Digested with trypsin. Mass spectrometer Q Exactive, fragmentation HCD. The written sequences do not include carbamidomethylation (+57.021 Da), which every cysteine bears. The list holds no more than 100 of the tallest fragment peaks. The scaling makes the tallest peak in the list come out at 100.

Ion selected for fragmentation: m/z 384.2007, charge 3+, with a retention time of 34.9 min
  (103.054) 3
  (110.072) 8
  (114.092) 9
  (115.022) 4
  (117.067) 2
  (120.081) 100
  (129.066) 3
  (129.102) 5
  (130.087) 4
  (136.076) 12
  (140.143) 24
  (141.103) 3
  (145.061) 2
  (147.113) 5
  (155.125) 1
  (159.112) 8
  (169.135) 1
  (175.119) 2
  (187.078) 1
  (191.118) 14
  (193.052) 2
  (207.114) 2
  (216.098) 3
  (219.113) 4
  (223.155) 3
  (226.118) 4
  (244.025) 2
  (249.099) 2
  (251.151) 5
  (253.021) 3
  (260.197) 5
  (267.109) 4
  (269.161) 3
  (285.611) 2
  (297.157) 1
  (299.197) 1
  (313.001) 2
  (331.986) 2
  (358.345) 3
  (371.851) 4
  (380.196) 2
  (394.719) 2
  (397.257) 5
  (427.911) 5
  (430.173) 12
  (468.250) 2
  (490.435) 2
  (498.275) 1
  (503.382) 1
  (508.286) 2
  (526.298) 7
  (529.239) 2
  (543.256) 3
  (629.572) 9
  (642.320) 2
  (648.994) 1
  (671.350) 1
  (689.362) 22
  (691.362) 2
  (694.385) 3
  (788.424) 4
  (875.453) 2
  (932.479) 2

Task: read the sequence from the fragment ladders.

Charge 3+ and m/z 384.2007 put the neutral mass of the precursor at 1149.580 Da.

The y series is read from the C-terminus and starts from water plus a proton (19.018):
y1 147.113: +128.095 = K
y2 260.197: +113.084 = L/I
y3 397.257: +137.060 = H
y4 526.298: +129.041 = E
y5 689.362: +163.064 = Y
y6 788.424: +99.062 = V
y7 875.453: +87.029 = S
y8 932.479: +57.026 = G
Final y -> MH+: 218.11 = a mass that would fit A + F

Combined: <218.11>GSVYEHLK. These steps give only the mass of each gap. Each L may be isoleucine.

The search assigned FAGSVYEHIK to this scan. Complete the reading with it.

218.11: FA, 218.106 by calculation
Total: 1149.582 Da calculated, 1149.580 Da from the precursor.

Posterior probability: 99%
Ion assignments: 110.072 (H immonium), 117.067 (int GS-CO), 120.081 (F immonium), 129.066 (int AG), 129.102 (y1-H2O+), 130.087 (y1-NH3+), 136.076 (Y immonium), 145.061 (int GS), 147.113 (y1+), 191.118 (a2+), 216.098 (int AGS), 219.113 (b2+), 223.155 (int HI-CO), 249.099 (int EH-H2O), 251.151 (int HI), 260.197 (y2+), 267.109 (int EH), 380.196 (int EHI), 394.719 (y6++), 397.257 (y3+), 430.173 (int YEH), 508.286 (y4-H2O+), 526.298 (y4+), 529.239 (int VYEH), 543.256 (int YEHI), 671.350 (y5-H2O+), 689.362 (y5+), 788.424 (y6+), 875.453 (y7+), 932.479 (y8+)